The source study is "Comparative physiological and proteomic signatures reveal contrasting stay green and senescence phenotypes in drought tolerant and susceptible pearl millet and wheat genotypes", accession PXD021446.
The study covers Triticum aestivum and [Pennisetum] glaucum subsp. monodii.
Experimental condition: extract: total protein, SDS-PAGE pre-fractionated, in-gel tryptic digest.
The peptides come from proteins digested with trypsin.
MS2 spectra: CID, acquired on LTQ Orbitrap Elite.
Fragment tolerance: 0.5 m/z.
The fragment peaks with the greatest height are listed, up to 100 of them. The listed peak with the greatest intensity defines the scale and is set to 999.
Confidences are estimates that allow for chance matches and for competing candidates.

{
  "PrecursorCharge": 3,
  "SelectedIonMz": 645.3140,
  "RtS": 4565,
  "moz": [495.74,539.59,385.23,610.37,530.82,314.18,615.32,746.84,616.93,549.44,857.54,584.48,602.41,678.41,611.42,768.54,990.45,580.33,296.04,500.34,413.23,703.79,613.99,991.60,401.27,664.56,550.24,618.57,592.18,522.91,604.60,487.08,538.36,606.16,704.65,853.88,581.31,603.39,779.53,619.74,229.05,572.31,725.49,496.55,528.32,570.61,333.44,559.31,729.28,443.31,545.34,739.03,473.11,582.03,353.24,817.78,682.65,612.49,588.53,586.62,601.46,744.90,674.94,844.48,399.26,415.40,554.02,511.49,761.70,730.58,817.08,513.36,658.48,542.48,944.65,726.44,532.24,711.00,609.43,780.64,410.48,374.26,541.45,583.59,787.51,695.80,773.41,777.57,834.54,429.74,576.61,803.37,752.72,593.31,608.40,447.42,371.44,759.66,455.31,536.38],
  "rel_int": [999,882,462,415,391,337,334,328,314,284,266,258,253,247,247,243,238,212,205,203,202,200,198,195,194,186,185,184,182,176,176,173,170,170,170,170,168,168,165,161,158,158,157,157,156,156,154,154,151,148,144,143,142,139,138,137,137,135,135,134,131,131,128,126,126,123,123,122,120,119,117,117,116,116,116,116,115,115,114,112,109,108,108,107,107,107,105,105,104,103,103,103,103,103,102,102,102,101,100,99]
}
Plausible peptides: no peptide assigned